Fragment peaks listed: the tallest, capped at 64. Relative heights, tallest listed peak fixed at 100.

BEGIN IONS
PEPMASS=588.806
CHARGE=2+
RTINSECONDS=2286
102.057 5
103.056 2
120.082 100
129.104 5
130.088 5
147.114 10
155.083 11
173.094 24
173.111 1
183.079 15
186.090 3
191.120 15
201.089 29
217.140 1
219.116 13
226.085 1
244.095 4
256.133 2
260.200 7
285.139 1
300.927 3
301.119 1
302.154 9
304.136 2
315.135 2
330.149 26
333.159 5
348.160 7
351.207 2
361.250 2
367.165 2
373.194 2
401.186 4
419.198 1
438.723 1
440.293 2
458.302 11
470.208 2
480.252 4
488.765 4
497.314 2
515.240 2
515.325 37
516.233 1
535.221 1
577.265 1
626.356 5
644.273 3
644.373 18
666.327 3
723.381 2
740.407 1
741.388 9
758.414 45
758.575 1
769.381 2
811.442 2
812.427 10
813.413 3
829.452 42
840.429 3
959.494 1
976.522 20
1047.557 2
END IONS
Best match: EAFANEGPTLK
Certainty: firm, 99%
Lower-ranked matches: -
PTMs: none; Theoretical neutral mass: 1175.5823 Da; Backbone bonds with an ion: 10 of 10; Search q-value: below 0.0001; Protein match: Large ribosomal subunit protein uL22 (rplV, A0AB35G097); Protein's organism: Leuconostoc gelidum; Precursor neutral mass: 1175.597 Da; Residues the ladder does not order: none
Assigned peaks:
m/z 147.114: y1
m/z 260.200: y2
m/z 361.250: y3
m/z 458.302: y4
m/z 515.325: y5
m/z 644.373: y6
m/z 758.414: y7
m/z 829.452: y8
m/z 976.522: y9
m/z 488.765: y9 2+
m/z 1047.557: y10
m/z 201.089: b2
m/z 348.160: b3
m/z 419.198: b4
m/z 129.104: y1-H2O
m/z 130.088: y1-NH3
m/z 440.293: y4-H2O
m/z 497.314: y5-H2O
m/z 626.356: y6-H2O
m/z 740.407: y7-H2O
m/z 741.388: y7-NH3
m/z 811.442: y8-H2O
m/z 812.427: y8-NH3
m/z 959.494: y9-NH3
m/z 480.252: y9-NH3 2+
m/z 183.079: b2-H2O
m/z 330.149: b3-H2O
m/z 401.186: b4-H2O
m/z 644.273: b6-H2O
m/z 102.057: a1
m/z 173.094: a2
m/z 155.083: int(GP)
m/z 186.090: int(AN)
m/z 191.120: int(AF-CO)
m/z 219.116: int(AF)
m/z 226.085: int(NE-H2O)
m/z 244.095: int(NE)
m/z 256.133: int(GPT)
m/z 301.119: int(NEG)
m/z 315.135: int(ANE)
m/z 333.159: int(FAN)
m/z 120.082: immonium F

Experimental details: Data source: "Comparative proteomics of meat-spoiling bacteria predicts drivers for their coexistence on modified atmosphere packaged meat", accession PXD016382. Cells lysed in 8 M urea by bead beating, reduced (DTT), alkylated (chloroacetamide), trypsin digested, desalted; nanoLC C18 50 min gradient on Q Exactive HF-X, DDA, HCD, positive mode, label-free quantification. Recorded for this sample: material: bacterial cells; medium: meat simulation medium; time: exponential growth phase. Protease: trypsin. The peptide ions were fragmented by HCD; the mass spectrometer was Q Exactive HF-X.